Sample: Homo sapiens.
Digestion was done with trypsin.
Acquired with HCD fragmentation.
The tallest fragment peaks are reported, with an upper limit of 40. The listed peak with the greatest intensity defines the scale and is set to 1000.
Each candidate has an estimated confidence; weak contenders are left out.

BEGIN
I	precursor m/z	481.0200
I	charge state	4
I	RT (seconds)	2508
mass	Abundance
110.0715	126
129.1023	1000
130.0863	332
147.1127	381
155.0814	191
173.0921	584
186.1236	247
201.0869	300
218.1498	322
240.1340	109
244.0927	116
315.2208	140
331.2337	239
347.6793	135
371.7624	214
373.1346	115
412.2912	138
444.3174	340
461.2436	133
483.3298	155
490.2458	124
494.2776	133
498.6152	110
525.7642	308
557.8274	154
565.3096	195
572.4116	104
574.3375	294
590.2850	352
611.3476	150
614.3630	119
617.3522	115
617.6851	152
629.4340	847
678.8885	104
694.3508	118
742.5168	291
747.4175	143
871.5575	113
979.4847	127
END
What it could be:
1. AEKVHELNEEIGKLLAK | 90%
Mods: none
Elemental formula: C85H145N23O27
Calculated mass: 1920.0680 Da
Mass error: -8.9 ppm
Explained intensity: 89%
Protein match: Putative RNA-binding protein Luc7-like 1 (LUC7L, Q9NQ29)
Protein positions: 123-139
Protein's organism: Homo sapiens
Neutral mass: 1920.051 Da
Peak assignments:
110.0715: Imm-H
129.1023: y1-H2O
130.0863: y1-NH3
147.1127: y1
173.0921: a2
186.1236: int(GK)
201.0869: b2
218.1498: y2
244.0927: int(NE)
315.2208: y6 2+
331.2337: y3
347.6793: b6 2+
371.7624: y7 2+
373.1346: int(NEE)
412.2912: int(IGKL)
444.3174: y4
461.2436: b8 2+
498.6152: y13 3+
525.7642: b9 2+
557.8274: y10 2+
565.3096: b5
572.4116: y5
574.3375: y15 3+
590.2850: b10 2+
614.3630: y11 2+
617.3522: y16 3+
617.6851: y16 3+ isotope
629.4340: y6
678.8885: y12 2+
694.3508: b6
742.5168: y7
747.4175: y13 2+
871.5575: y8